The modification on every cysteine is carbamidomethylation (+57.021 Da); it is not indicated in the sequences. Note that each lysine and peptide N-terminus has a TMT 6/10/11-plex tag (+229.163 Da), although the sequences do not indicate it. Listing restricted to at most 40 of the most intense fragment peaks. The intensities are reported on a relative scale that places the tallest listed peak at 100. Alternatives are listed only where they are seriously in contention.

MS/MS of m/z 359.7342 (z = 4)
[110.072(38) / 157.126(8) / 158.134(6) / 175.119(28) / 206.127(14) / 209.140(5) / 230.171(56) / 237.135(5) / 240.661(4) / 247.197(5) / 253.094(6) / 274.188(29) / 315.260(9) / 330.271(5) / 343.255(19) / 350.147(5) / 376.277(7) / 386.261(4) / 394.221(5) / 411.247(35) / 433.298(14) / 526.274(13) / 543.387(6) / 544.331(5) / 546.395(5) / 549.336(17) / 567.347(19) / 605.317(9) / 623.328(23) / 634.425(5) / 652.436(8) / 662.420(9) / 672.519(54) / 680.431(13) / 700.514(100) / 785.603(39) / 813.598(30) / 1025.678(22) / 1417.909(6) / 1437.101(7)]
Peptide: LKIPDHVR
Probability correct: 0.99
Modifications: only the fixed ones
Molecular formula: C60[13C]8H116N16[15N]2O15
Calculated monoisotopic mass: 1434.9077 Da
Precursor mass error: +0.0 ppm
Explained intensity: 78%
Source protein: Retinoblastoma-associated protein (RB1, P06400)
Organism: Homo sapiens
Stretches of unproven order: none
Marked peaks: 175.119 = y1 | 274.188 = y2 | 411.247 = y3 | 206.127 = y3^2 | 526.274 = y4 | 623.328 = y5 | 343.255 = b1 | 700.514 = b2 | 813.598 = b3 | 1025.678 = b5 | 394.221 = y3-17 | 605.317 = y5-18 | 315.260 = a1 | 672.519 = a2 | 785.603 = a3 | 209.140 = internal-HV-28 | 237.135 = internal-HV | 253.094 = internal-DH | 350.147 = internal-PDH | 110.072 = H immonium | 230.171 = cleaved tag

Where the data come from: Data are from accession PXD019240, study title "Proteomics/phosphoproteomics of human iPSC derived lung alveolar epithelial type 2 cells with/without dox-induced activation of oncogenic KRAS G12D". The biological material was derived from Homo sapiens. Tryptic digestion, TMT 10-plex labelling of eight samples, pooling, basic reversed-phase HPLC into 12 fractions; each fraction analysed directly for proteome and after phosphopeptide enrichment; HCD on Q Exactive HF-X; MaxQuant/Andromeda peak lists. Protease: trypsin. Spectrometer: Q Exactive HF-X. These are deconvoluted peaks, so an ion of higher charge, the precursor included, can appear at its 1+ m/z.